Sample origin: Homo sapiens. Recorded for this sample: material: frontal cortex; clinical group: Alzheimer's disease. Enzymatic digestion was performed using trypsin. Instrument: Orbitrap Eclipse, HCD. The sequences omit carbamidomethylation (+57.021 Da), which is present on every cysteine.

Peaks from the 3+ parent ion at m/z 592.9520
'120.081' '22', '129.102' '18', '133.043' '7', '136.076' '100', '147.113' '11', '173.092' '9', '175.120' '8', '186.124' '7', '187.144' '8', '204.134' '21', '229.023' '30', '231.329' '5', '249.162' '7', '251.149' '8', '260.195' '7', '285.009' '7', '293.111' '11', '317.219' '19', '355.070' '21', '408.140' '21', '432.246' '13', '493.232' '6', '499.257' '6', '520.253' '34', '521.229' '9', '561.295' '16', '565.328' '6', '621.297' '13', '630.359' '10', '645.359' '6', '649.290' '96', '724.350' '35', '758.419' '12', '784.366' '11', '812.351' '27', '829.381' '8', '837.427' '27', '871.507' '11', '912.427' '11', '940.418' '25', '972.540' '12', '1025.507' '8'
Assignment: RFTDEYQLYEDIGK
P(correct): 99%
Modifications: none
Calculated mass: 1775.8366 Da
Share of listed intensity explained: 72%
Bonds covered: 10 of 13
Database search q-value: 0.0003
Source protein: Calcium/calmodulin-dependent protein kinase type II subunit beta (CAMK2B, Q13554)
Protein positions: 9-22
Species: Homo sapiens
Stretches of unproven order: R1-D4
Assignments: imm F (120.081), y1-H2O (129.102), imm Y (136.076), y1 (147.113), y2-H2O (186.124), y2 (204.134), internal-EY (293.111), y3 (317.219), internal-DEY (408.140), y4 (432.246), b4 (520.253), y5 (561.295), a5 (621.297), b5 (649.290), y6 (724.350), a6 (784.366), b6 (812.351), y7 (837.427), a7 (912.427), b7 (940.418)